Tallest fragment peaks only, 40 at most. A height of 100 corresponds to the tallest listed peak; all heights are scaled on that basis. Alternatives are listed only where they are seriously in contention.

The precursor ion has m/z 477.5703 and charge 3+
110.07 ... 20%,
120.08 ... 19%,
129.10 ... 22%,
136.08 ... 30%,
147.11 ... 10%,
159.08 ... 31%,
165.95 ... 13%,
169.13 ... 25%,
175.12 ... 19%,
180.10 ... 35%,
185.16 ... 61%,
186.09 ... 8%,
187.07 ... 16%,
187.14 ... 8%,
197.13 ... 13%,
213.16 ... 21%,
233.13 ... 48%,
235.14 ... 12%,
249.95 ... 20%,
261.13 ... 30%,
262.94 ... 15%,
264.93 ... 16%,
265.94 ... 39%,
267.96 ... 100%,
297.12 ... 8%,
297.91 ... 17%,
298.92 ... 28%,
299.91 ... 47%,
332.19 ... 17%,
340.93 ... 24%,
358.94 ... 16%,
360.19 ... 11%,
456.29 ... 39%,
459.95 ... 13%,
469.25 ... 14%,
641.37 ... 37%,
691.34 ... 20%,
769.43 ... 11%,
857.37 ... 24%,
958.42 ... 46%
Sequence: VLM[Oxidation]ITGSDEHGQK 0.99
Modifications: oxidation on M3
Monoisotopic mass: 1429.6871 Da
Matched intensity: 24%
Bond coverage: 7 of 12
Taxon: Synechococcus elongatus
Precursor neutral mass: 1429.689 Da
Annotated peaks: 110.07 = Imm-H; 129.10 = y1-H2O; 147.11 = y1; 185.16 = a2; 213.16 = b2; 332.19 = y3; 360.19 = b3; 469.25 = y4; 857.37 = y8; 958.42 = y9

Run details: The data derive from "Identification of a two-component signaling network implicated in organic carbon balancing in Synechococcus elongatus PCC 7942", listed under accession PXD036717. Taxon: Synechococcus elongatus PCC 7942 = FACHB-805. Recorded for this sample: strain: PCC 7942; material: cells; genotype: sucrose export strain (CscB-SPS); extract: streptavidin-enriched biotinylated proteins; comparison: RpaA-APEX2 bait versus parent strain without fusion. Enzyme used for proteolysis: trypsin. Note that the instrument was Q Exactive. Where isotope peaks gave a fragment's charge, it was converted to its singly charged m/z.